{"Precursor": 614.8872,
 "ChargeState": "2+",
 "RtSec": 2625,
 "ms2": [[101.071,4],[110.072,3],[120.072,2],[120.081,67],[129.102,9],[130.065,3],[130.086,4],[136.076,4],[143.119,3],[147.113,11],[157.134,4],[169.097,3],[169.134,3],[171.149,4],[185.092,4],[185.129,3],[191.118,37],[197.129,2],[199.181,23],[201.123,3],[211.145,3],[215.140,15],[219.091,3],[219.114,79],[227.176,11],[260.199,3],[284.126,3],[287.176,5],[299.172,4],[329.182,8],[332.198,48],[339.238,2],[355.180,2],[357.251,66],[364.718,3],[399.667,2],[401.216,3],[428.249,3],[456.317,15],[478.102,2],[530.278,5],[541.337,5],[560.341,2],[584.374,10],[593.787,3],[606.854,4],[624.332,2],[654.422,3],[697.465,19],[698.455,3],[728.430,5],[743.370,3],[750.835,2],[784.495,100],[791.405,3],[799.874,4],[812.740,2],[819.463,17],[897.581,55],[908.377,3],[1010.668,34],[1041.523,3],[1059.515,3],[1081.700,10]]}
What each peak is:
- 101.07: Q immonium
- 120.08: F immonium
- 129.10: y1-H2O
- 130.09: y1-NH3
- 147.11: y1
- 157.13: internal AL-CO
- 169.13: internal VP-CO
- 185.13: internal AL
- 191.12: a2
- 197.13: internal VP
- 199.18: internal LL-CO
- 201.12: internal LS
- 211.15: internal PL
- 219.11: b2
- 227.18: internal LL
- 260.20: y2
- 329.18: internal SLQ
- 332.20: b3
- 339.24: y3-H2O
- 357.25: y3
- 428.25: internal SLQV
- 456.32: y4
- 584.37: y5
- 697.47: y6
- 784.50: y7
- 897.58: y8
- 1010.67: y9
- 1081.70: y10
Top candidate: FALLSLQVPLK
Estimated confidence: very strong, 99%
Alternative assignments: none
Chemical formula: C60H101N13O14
Calculated mass: 1227.7591 Da
Matched intensity: 82%
Bond coverage: 10 of 10
Precursor neutral mass: 1227.760 Da
Order not shown by the fragments: none

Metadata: Sampled organism(s): Homo sapiens. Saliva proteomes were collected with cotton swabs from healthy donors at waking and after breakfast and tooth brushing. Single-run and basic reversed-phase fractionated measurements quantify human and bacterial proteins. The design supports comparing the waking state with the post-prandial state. Sample conditions: material: saliva; clinical group: healthy. Which fragmentation method? HCD.